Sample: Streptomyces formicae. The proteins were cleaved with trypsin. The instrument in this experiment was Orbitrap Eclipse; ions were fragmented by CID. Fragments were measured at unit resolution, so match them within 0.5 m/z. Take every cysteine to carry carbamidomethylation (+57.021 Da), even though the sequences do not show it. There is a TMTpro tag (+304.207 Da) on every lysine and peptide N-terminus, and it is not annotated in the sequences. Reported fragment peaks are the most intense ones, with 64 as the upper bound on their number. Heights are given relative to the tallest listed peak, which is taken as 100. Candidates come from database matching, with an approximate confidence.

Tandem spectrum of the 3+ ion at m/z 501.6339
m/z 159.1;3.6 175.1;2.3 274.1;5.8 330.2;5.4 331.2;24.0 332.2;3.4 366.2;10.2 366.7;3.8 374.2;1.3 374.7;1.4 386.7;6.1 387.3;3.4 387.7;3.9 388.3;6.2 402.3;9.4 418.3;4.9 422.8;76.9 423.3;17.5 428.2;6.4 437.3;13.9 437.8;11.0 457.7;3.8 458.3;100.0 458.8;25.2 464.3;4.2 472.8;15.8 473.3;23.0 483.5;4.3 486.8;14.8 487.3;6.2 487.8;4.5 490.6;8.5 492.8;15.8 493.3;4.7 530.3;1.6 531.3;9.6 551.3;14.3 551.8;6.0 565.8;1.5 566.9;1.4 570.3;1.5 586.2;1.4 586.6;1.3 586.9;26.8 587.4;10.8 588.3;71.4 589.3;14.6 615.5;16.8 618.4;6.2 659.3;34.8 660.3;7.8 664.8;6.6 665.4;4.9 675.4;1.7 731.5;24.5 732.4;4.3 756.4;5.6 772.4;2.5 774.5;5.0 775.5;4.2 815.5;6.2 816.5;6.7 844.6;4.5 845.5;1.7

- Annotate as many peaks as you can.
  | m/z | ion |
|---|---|
| 175.1 | y1 +R |
| 274.1 | y2 +V |
| 331.2 | y3 +G |
| 402.3 | y4 +A |
| 531.3 | y5 +E |
| 588.3 | y6 +G |
| 659.3 | y7 +A |
| 330.2 | y7^2+ |
| 772.4 | y8 +L |
| 386.7 | y8^2+ |
| 418.3 | b1 +L |
| 618.4 | b3 +AE |
| 731.5 | b4 +L |
| 844.6 | b5 +L |
| 422.8 | b5^2+ |
| 458.3 | b6^2+ +A |
| 486.8 | b7^2+ +G |
| 551.3 | b8^2+ +E |
| 586.9 | b9^2+ +A |
| 615.5 | b10^2+ +G |
| 664.8 | b11^2+ +V |
| 589.3 | y6 isotope |
| 660.3 | y7 isotope |
| 732.4 | b4 isotope |
| 845.5 | b5 isotope |

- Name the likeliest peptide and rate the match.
  LAELLAGEAGVR
Match confidence: confident, 99%
Also possible: none close

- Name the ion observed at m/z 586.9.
  mz=586.9; ion=b9^2+; description=the first 9 residues (LAELLAGEA), charge 2+